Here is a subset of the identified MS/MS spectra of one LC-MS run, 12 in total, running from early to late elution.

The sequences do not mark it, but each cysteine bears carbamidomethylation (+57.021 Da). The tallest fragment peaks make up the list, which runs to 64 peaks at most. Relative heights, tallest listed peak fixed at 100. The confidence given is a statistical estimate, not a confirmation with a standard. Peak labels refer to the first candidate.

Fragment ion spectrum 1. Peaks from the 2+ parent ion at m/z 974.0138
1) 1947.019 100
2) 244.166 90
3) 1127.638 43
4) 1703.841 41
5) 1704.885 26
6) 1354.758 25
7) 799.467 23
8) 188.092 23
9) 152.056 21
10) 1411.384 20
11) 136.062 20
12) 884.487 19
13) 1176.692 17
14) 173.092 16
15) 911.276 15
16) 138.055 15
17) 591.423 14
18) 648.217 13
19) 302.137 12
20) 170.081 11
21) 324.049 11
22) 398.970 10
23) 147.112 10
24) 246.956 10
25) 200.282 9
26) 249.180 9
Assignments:
147.112 y_1
244.166 y_2
799.467 y_7
1127.638 y_10
1354.758 y_12
173.092 b_2
302.137 b_3
1703.841 b_15
1947.019 precursor
Top candidate: TAEQYNITNIAQLKDPK
Probability correct: 90%
Other possibilities: nothing close
Molecular formula: C85H139N23O29 | Calculated monoisotopic mass: 1946.0109 Da | Error: +1.1 ppm

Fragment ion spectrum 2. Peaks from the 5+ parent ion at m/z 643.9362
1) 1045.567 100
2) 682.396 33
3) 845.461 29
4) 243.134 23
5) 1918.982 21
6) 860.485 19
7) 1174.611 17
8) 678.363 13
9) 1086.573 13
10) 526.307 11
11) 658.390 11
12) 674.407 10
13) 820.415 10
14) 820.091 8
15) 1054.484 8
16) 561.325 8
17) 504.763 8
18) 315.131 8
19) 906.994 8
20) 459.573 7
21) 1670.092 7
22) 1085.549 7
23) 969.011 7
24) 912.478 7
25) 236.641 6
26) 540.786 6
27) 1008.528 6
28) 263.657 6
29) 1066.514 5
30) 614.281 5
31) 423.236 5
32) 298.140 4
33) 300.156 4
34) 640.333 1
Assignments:
526.307 y_4
263.657 y_4 2+
682.396 y_6
845.461 y_7
423.236 y_7 2+
1008.528 y_8
504.763 y_8 2+
640.333 y_11 2+
459.573 y_12 3+
1918.982 y_17
969.011 b_17 2+
1054.484 b_9-NH3
298.140 int. PAE
Top candidate: SNNIRIEEDLLGTREVPAEAYYGVHTLR
Probability correct: 90%
Other possibilities: nothing close
Molecular formula: C140H223N41O46 | Calculated monoisotopic mass: 3214.6371 Da | Error: +2.3 ppm

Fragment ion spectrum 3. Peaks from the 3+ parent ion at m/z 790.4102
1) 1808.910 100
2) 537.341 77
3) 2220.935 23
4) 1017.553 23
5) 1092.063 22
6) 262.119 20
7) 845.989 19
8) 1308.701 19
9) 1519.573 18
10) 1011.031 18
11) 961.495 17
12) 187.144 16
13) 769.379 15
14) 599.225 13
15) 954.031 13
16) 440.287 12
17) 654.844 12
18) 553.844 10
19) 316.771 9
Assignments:
1017.553 y_10
1308.701 y_13
654.844 y_13 2+
769.379 y_15 2+
1808.910 y_18
961.495 y_19 2+
1092.063 y_21 2+
262.119 int. FN
Top candidate: SVFNIGTLDNPGHADNVASVTLK
Probability correct: 90%
Other possibilities: nothing close
Molecular formula: C103H165N29O35 | Calculated monoisotopic mass: 2368.2023 Da | Error: +2.7 ppm

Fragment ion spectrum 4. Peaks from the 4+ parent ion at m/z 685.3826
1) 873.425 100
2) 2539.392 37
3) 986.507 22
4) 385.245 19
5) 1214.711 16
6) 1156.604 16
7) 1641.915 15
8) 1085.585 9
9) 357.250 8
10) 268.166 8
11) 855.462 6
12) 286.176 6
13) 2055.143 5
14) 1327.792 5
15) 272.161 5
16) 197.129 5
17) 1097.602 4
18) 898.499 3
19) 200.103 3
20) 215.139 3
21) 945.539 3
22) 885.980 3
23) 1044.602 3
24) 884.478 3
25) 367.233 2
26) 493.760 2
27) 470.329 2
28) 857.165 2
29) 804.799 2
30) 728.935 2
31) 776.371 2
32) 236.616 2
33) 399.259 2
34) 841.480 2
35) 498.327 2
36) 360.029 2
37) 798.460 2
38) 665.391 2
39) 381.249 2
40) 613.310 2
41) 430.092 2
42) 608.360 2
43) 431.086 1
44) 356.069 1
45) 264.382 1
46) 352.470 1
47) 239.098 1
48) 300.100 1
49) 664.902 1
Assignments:
945.539 y_8
1044.602 y_9
1214.711 y_11
1327.792 y_12
1641.915 y_15
885.980 y_16 2+
2539.392 y_23
200.103 b_2
798.460 b_7
855.462 b_8
1097.602 b_10
841.480 y_7-NH3
272.161 int. LTG
Top candidate: AQEVRLTGLEGEQLGIVSLREALEK
Probability correct: 90%
Other possibilities: nothing close
Molecular formula: C118H204N34O40 | Calculated monoisotopic mass: 2737.4974 Da | Error: +1.4 ppm
Looks chimeric with: ITAVIPYFGYAR, 2+, precursor 685.88. Ions: b_2 215.139, b_3 286.176, b_4 385.245, b_5 498.327, y_5 613.310, y_6 776.371, y_7 873.425, y_8 986.507

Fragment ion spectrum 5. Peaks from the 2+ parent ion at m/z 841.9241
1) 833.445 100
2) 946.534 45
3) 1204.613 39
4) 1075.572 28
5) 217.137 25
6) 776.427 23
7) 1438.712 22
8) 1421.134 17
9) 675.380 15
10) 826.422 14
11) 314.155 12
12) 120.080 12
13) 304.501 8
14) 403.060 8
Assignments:
675.380 y_6
776.427 y_7
833.445 y_8
946.534 y_9
1075.572 y_10
1204.613 y_11
1438.712 y_13
314.155 b_3-H2O
217.137 a_2
120.080 imm F
Top candidate: MLSFEEIGTATLQSR
Probability correct: 99%
Other possibilities: nothing close
Molecular formula: C72H119N19O25S | Calculated monoisotopic mass: 1681.8345 Da | Error: -0.5 ppm

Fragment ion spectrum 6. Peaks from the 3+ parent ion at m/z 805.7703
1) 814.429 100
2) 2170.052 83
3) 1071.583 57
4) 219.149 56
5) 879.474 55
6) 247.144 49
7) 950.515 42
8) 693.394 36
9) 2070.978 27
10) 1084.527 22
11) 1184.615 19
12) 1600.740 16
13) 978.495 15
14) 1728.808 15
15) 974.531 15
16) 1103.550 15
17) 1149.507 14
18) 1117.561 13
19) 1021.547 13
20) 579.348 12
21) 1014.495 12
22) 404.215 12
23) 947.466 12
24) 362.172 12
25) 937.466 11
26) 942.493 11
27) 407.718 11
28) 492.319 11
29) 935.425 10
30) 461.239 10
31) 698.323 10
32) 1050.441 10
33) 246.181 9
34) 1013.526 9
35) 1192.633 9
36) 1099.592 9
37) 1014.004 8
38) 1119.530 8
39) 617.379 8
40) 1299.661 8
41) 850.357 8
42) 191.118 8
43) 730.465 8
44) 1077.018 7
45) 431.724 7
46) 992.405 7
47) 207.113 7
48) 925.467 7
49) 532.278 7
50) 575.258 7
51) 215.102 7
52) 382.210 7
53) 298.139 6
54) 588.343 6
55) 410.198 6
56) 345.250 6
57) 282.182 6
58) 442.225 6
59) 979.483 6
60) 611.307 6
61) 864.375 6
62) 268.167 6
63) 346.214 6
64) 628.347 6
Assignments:
404.215 y_4
588.343 y_6
814.429 y_8
407.718 y_8 2+
942.493 y_9
1013.526 y_10
1192.633 b_11
925.467 y_9-NH3
191.118 a_2
Top candidate: FAPGIIHVIDEPLAQPEALEAGK
Probability correct: 90%
Other possibilities: nothing close
Molecular formula: C111H175N27O33 | Calculated monoisotopic mass: 2414.2846 Da | Error: +1.9 ppm
Looks chimeric with: VFVDAGVKGEDYDAAWNSFVVK, 3+, precursor 806.07. Ions: y_2 246.181, b_2 247.144, y_3 345.250, b_3 346.214, b_4 461.239, y_4 492.319, b_5 532.278, y_5 579.348, y_6 693.394, y_7 879.474, y_8 950.515, y_9 1021.547, y_19 2070.978, y_20 2170.052

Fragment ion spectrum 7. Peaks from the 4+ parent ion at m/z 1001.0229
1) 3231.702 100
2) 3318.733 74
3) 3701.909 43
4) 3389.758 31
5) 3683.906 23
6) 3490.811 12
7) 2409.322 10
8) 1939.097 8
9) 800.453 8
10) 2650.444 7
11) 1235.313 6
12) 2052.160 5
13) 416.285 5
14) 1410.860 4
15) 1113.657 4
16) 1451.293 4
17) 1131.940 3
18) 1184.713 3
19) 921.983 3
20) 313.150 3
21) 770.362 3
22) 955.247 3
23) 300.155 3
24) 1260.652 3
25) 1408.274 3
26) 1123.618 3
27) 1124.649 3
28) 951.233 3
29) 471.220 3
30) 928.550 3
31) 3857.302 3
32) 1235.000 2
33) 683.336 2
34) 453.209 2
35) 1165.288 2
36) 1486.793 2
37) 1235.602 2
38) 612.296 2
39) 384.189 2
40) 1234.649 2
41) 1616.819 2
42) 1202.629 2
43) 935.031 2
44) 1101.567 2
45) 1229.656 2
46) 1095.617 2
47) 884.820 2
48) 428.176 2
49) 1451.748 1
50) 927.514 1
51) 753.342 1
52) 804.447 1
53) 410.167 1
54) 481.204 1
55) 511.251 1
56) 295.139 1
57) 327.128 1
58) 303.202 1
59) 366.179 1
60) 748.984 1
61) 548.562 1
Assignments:
303.202 y_3
416.285 y_4
800.453 y_8
928.550 y_9
1113.657 y_11
1184.713 y_12
1410.860 y_14
1939.097 y_19
2052.160 y_20
1123.618 y_22 2+
2409.322 y_23
2650.444 y_25
3231.702 y_30
3318.733 y_31
3389.758 y_32
3490.811 y_33
3701.909 y_35
1234.649 y_35 3+
300.155 b_3
511.251 b_5
612.296 b_6
683.336 b_7
770.362 b_8
1260.652 y_24-NH3 2+
3683.906 y_35-H2O
753.342 b_8-NH3
295.139 int. PNT-H2O
313.150 int. PNT
327.128 int. DPN
384.189 int. PNTA
428.176 int. DPNT
471.220 int. PNTAS
Top candidate: LADPNTASPYASYLQYGHIANIDDIIAGKKPATDLGVK
Probability correct: 90%
Other possibilities: nothing close
Molecular formula: C180H282N46O57 | Calculated monoisotopic mass: 4000.0582 Da | Error: +1.1 ppm

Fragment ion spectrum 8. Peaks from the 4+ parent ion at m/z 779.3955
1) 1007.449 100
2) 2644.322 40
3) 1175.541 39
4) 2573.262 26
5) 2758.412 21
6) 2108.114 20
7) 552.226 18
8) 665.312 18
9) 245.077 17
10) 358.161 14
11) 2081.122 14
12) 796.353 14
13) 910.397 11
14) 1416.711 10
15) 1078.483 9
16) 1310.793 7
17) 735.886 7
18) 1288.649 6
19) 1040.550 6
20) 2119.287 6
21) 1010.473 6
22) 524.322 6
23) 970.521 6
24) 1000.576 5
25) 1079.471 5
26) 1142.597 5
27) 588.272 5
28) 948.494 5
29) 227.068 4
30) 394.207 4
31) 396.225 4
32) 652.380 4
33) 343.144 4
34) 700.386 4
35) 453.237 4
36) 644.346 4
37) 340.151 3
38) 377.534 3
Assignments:
552.226 y_4
665.312 y_5
796.353 y_6
910.397 y_7
1007.449 y_8
1078.483 y_9
1175.541 y_10
588.272 y_10 2+
2573.262 y_24
2644.322 y_25
245.077 b_2
358.161 b_3
1288.649 b_12
1416.711 b_14
970.521 b_19 2+
2108.114 b_21
227.068 b_2-H2O
340.151 b_3-H2O
453.237 b_4-H2O
343.144 int. PNM
396.225 int. GPQL
Top candidate: EDLLASGRGELFGAKGPQLPAPNMLMMDR
Probability correct: 90%
Other possibilities: nothing close
Molecular formula: C134H220N38O41S3 | Calculated monoisotopic mass: 3113.5460 Da | Error: +2.2 ppm

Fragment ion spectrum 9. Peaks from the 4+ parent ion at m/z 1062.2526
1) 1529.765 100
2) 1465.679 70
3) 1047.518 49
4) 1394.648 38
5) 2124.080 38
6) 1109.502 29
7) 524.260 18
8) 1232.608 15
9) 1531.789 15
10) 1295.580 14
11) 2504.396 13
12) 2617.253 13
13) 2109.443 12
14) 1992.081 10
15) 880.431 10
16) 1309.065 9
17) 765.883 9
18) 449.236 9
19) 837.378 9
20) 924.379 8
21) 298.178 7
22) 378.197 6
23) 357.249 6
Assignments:
378.197 y_4
449.236 y_5
837.378 y_8
1047.518 y_10
524.260 y_10 2+
1529.765 y_15
880.431 b_7
1109.502 b_10
1295.580 b_11
1394.648 b_12
1465.679 b_13
298.178 int. TPV
Top candidate: ARYDNFIGGDWVAPADGEYYQNLTPVTGQPLCEVASSGK
Probability correct: 90%
Other possibilities: nothing close
Molecular formula: C188H277N49O62S | Calculated monoisotopic mass: 4244.9749 Da | Error: +1.5 ppm

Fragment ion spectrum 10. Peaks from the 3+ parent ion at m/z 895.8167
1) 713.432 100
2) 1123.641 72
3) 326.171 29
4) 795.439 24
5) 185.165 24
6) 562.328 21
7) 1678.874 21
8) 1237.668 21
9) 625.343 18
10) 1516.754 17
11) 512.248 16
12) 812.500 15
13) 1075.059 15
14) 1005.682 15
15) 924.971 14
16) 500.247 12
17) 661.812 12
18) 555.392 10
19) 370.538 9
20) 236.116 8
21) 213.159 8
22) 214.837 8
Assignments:
713.432 y_6
812.500 y_7
1123.641 y_10
562.328 y_10 2+
1237.668 y_11
1678.874 y_14
924.971 y_16 2+
213.159 b_2
185.165 a_2
326.171 int. PVE
500.247 int. EWIA
512.248 int. PVEW
Top candidate: IVPVEWIAVYYDNPDVVPAEKLR
Probability correct: 90%
Other possibilities: nothing close
Molecular formula: C127H193N29O35 | Calculated monoisotopic mass: 2684.4214 Da | Error: +2.6 ppm

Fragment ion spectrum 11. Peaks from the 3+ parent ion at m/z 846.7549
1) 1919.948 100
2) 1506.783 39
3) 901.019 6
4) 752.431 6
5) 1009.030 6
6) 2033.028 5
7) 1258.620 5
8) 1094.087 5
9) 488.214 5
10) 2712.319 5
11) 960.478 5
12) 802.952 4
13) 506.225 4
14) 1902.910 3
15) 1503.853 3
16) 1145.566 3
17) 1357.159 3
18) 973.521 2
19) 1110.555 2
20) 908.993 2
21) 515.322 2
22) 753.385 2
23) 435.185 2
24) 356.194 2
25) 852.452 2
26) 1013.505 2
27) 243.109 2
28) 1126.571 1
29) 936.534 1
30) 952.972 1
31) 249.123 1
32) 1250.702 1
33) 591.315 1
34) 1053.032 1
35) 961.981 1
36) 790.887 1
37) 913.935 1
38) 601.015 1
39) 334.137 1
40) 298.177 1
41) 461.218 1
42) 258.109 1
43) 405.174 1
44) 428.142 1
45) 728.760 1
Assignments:
753.385 y_5
1506.783 y_12
1919.948 y_16
960.478 y_16 2+
2033.028 y_17
1145.566 y_20 2+
249.123 b_2
435.185 b_4
506.225 b_5
1053.032 b_19 2+
461.218 y_7-H2O 2+
1902.910 y_16-NH3
488.214 b_5-H2O
258.109 int. ADA
334.137 int. FAD
405.174 int. FADA
Top candidate: TFADAIPNSDPLMILADYRMQR
Probability correct: 90%
Other possibilities: nothing close
Molecular formula: C111H176N30O34S2 | Calculated monoisotopic mass: 2537.2407 Da | Error: +0.9 ppm

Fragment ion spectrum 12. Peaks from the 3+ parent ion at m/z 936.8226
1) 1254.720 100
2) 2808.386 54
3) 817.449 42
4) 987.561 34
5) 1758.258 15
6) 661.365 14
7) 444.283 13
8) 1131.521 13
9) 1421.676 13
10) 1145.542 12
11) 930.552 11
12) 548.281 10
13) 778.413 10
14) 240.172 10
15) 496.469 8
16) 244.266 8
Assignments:
548.281 y_6
661.365 y_7
817.449 y_9
987.561 y_11
1254.720 y_14
1131.521 b_10
Top candidate: VYPIAQCNNAYIFPGIGLGVIASGASR
Probability correct: 90%
Other possibilities: nothing close
Molecular formula: C127H198N34O36S | Calculated monoisotopic mass: 2807.4429 Da | Error: +1.1 ppm

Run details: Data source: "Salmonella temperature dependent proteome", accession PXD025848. Taxonomy: Salmonella enterica subsp. enterica serovar Typhimurium str. 14028S. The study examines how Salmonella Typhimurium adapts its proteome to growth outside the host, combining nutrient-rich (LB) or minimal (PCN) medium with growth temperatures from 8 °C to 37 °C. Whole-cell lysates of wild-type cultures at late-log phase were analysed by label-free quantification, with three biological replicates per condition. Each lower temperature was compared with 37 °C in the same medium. Sample details: strain: 14028s (NCTC 12023); genotype: wild type; material: whole cell lysate; treatment: growth temperature 20 °C; medium: LB medium. Proteins were cut into peptides with trypsin. Run on Q Exactive.